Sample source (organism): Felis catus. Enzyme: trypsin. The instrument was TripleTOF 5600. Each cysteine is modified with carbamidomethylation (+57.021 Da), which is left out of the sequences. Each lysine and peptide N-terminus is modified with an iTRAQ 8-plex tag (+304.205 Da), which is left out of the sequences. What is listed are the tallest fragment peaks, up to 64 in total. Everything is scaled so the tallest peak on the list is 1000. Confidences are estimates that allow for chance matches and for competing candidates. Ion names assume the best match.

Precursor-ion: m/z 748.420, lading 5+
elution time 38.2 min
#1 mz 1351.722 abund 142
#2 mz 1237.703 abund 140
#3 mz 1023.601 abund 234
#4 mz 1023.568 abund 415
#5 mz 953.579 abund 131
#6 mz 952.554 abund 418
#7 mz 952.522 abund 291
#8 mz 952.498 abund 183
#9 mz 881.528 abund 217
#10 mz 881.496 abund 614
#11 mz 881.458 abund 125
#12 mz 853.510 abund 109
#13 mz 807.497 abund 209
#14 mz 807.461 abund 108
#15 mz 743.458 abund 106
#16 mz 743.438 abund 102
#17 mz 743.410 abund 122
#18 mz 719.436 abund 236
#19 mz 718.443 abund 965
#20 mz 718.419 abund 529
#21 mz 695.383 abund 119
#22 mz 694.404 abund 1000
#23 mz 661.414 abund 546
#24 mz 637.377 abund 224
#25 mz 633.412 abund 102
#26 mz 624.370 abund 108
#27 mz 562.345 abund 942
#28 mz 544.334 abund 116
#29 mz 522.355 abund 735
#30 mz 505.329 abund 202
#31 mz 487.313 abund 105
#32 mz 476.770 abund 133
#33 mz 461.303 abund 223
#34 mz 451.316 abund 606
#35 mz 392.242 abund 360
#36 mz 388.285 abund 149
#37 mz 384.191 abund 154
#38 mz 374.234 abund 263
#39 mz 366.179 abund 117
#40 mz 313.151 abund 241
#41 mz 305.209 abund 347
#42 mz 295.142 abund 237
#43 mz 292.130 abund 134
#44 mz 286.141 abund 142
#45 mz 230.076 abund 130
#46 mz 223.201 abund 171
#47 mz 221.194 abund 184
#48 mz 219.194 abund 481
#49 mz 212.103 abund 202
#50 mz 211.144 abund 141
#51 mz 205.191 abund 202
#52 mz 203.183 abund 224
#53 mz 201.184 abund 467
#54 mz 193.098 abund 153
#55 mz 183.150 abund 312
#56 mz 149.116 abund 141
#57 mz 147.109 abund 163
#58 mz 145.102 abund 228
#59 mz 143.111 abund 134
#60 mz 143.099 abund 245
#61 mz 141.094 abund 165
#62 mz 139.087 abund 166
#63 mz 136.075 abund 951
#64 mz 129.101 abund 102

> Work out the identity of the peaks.
451.316 (y1+ +K); 522.355 (y2+ +A); 637.377 (y3+ +D); 694.404 (y4+ +G); 807.497 (y5+ +L); 392.242 (b1+ +S); 505.329 (b2+ +L); 562.345 (b3+ +G); 661.414 (b4+ +V); 718.443 (b5+ +G); 881.496 (b6+ +Y); 952.554 (b7+ +A); 1023.568 (b8+ +A); 1351.722 (b11+ +VDN); 487.313 (b2-H2O+); 544.334 (b3-H2O+); 853.510 (a6+); 183.150 (PI-CO internal); 211.144 (PI internal); 212.103 (NP internal); 230.076 (DN internal); 286.141 (AVD internal); 292.130 (GYA internal); 295.142 (PNT-H2O internal); 313.151 (PNT internal); 743.438 (FYK internal); 807.461 (YKPN internal); 953.579 (PIFYK internal); 136.075 (imm(Y)); 305.209 (tag ion)

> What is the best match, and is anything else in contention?
* SLGVGYAAVDNPIFYKPNTAMLLGDAK | 0.99

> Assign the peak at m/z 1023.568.
The peak at m/z 1023.568 comes from b8+, that is, the first 8 residues (SLGVGYAA), charge 1+.

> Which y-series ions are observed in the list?
y1, y2, y3, y4 and y5.

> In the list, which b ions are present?
b1, b2, b3, b4, b5, b6, b7, b8 and b11.